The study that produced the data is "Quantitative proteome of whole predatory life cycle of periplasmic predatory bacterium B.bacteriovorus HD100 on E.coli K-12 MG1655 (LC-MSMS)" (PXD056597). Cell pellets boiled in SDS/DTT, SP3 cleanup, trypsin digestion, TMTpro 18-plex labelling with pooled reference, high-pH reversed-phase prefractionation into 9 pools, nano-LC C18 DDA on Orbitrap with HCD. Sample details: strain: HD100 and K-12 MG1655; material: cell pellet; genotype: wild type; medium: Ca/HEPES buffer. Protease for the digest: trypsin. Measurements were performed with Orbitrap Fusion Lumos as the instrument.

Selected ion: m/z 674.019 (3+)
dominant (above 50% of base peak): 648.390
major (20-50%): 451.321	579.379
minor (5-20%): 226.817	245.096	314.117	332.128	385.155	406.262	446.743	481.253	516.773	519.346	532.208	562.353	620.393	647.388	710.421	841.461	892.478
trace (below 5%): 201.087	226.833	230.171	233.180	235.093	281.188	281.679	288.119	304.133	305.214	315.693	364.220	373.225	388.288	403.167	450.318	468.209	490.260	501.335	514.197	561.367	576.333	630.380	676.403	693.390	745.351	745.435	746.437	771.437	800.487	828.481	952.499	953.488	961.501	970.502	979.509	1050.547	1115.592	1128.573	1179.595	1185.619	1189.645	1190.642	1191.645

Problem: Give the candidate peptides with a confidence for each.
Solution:
1. [+304.2071]-TLEPM[+15.9949]SAEMMQK[+304.2071] (confidence 99%)

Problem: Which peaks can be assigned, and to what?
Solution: 201.087: AE internal; 245.096: PM[+15.9949] internal; 281.679: y2-NH3++; 288.119: SAE internal; 305.214: cleaved tag; 314.117: PM[+15.9949]S-H2O internal; 332.128: PM[+15.9949]S internal; 403.167: PM[+15.9949]SA internal; 406.262: b1; 451.321: y1; 501.335: b2-H2O; 519.346: b2; 532.208: PM[+15.9949]SAE internal; 561.367: y2-H2O; 562.353: y2-NH3; 579.379: y2; 620.393: a3; 630.380: b3-H2O; 648.390: b3; 693.390: y3-NH3; 710.421: y3; 745.435: b4; 828.481: b5-CH4SO; 841.461: y4; 892.478: b5; 952.499: y5-H2O; 961.501: b6-H2O; 970.502: y5; 979.509: b6; 1050.547: b7; 1115.592: b8-CH4SO; 1128.573: y7; 1179.595: b8

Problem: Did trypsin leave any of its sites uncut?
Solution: No missed sites.

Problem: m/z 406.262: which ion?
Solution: The ion b1 gives the peak at m/z 406.262; it corresponds to the first residue (T), charge 1+.

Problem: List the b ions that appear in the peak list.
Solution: b1, b2, b3, b4, b5, b6, b7 and b8.

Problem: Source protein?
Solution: Uncharacterized protein (Bd2456, Q6MKE2), residues 304 to 315.